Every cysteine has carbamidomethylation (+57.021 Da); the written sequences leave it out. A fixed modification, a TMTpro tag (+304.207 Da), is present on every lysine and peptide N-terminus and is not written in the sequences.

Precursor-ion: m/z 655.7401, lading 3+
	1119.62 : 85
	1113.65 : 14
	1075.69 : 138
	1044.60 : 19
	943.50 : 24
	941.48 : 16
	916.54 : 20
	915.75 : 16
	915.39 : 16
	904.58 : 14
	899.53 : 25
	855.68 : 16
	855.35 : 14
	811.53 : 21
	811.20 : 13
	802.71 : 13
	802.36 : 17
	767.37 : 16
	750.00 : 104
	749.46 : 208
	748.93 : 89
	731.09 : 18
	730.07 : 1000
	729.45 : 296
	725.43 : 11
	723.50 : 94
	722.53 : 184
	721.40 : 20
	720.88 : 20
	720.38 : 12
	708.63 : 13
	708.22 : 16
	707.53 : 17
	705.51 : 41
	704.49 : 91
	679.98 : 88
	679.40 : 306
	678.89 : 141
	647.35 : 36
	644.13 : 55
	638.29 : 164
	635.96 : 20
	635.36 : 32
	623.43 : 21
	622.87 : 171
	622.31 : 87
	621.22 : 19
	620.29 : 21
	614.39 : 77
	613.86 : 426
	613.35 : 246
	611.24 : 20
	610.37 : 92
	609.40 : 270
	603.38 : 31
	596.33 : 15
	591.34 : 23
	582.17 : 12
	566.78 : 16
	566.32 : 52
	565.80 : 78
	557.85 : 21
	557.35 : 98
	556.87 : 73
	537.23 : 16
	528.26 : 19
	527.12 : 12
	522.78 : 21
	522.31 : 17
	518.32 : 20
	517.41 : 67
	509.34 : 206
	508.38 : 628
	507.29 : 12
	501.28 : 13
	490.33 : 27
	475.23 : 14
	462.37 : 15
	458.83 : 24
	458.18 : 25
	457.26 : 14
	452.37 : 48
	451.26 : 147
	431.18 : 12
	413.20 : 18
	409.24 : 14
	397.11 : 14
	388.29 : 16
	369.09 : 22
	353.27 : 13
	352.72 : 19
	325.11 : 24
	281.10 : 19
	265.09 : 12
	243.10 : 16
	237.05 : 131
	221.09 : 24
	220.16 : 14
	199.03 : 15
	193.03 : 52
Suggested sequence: VIPGMIQSILTGK, 99%
PTMs: only the fixed ones; Chemical formula: C77[13C]14H159N17[15N]4O23S; Calculated monoisotopic mass: 1964.1990 Da; Precursor mass error: -0.2 ppm; Matched intensity: 46%; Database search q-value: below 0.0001; Protein match: Sugar ABC transporter, sugar-binding protein (KY5_1999c, A0A291Q6B2); Measured neutral mass: 1964.198 Da
Marked peaks: 451.26 y1; 452.37 y1 M+1; 490.33 y2-H2O; 508.38 y2; 509.34 y2 M+1; 517.41 b2; 518.32 b2 M+1; 556.87 b8-H2O²⁺; 565.80 b8²⁺; 591.34 y3-H2O; 609.40 y3; 610.37 y3 M+1; 613.86 b9-H2O²⁺; 622.87 b9²⁺; 679.40 b10²⁺; 704.49 y4-H2O; 722.53 y4; 723.50 y4 M+1; 729.45 b11²⁺; 748.93 b12-H2O²⁺

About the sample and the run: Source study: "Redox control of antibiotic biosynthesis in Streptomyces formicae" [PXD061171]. The sample under study is from Streptomyces formicae. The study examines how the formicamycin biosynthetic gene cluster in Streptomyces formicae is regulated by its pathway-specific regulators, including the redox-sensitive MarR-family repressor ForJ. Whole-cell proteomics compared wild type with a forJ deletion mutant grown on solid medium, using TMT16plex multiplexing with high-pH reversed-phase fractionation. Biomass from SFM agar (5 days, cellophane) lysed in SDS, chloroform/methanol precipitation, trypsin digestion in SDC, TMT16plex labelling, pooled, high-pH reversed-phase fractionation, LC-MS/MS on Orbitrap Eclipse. Recorded for this sample: material: whole-cell biomass; medium: SFM agar; time: 5 days growth. The protease here was trypsin. Instrument used: Orbitrap Eclipse. Fragmentation used: CID. Fragment tolerance: 0.5 m/z.